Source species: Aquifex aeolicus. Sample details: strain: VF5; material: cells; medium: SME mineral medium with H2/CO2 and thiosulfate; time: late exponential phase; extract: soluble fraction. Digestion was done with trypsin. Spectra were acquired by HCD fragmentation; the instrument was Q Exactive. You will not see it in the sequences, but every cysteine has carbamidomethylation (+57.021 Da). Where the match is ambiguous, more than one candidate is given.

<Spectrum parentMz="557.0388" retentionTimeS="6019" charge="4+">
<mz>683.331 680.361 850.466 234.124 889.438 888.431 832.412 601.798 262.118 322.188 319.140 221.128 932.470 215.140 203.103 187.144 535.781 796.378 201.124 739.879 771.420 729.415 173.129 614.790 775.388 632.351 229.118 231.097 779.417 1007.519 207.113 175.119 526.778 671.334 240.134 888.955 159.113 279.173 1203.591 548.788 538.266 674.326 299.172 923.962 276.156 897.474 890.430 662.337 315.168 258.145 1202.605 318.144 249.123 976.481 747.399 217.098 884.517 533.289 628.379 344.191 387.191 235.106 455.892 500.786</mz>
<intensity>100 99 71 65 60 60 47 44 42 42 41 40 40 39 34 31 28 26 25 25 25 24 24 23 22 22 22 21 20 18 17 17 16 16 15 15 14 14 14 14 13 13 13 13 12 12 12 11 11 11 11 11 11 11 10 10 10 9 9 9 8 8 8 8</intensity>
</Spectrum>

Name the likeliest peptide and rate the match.
ITFSINALYGEKPEEKEEK
Assignment confidence: 99%

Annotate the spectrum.
187.144: a2
203.103: y3^2
215.140: b2
258.145: y2-H2O
276.156: y2
299.172: internal-INA
315.168: internal-SIN
387.191: y3-H2O
455.892: y11^3
533.289: y4
601.798: y10^2
662.337: y5
674.326: y11-H2O^2
683.331: y11^2
739.879: y12^2
747.399: b7
775.388: y13^2
832.412: y14^2
888.431: y7
888.955: y15^2
889.438: y7 13C
923.962: y16-NH3^2
932.470: y16^2